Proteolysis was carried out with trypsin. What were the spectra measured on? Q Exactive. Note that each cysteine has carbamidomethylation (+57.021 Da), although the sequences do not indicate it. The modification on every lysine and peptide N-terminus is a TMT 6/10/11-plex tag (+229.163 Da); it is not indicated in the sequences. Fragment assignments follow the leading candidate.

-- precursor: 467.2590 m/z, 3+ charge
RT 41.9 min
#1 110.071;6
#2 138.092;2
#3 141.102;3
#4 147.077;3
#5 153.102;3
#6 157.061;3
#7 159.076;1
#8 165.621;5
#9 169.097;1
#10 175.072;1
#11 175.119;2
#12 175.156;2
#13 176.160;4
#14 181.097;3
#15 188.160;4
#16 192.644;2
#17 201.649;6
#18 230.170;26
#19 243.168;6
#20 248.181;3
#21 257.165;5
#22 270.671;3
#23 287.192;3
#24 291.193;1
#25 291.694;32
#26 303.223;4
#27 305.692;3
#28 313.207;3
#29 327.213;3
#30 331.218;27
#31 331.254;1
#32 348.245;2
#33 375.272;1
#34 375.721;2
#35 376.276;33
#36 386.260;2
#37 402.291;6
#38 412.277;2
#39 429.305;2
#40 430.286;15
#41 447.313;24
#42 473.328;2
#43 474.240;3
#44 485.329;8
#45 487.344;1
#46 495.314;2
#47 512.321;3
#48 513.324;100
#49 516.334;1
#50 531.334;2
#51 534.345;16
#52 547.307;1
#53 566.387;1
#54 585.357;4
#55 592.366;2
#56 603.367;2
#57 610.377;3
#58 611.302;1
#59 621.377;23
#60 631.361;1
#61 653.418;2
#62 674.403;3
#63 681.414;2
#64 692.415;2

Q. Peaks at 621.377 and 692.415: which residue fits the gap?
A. The step is 71.038; alanine (A) has residue mass 71.037 and matches it.

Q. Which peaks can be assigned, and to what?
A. y1 +K 376.276, y2 +A 447.313, y3 +S 534.345, y4 +S 621.377, y5 +A 692.415, b1 +T 331.218, b2 +V 430.286, b3 +T[+79.9663] 611.302, y2-H2O 429.305, y3-H2O 516.334, y4-H2O 603.367, y5-H2O 674.403, b2-H2O 412.277, b3-H3PO4 513.324, b4-H3PO4 610.377, b5-H3PO4 681.414, a1 303.223, a2 402.291, internal PA-CO 141.102, internal SS-CO 147.077, internal SS-H2O 157.061, internal AS 159.076, internal PA 169.097, internal SS 175.072, cleaved tag 230.170

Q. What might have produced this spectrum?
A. TVT[+79.9663]PASSAK (prob. 99%)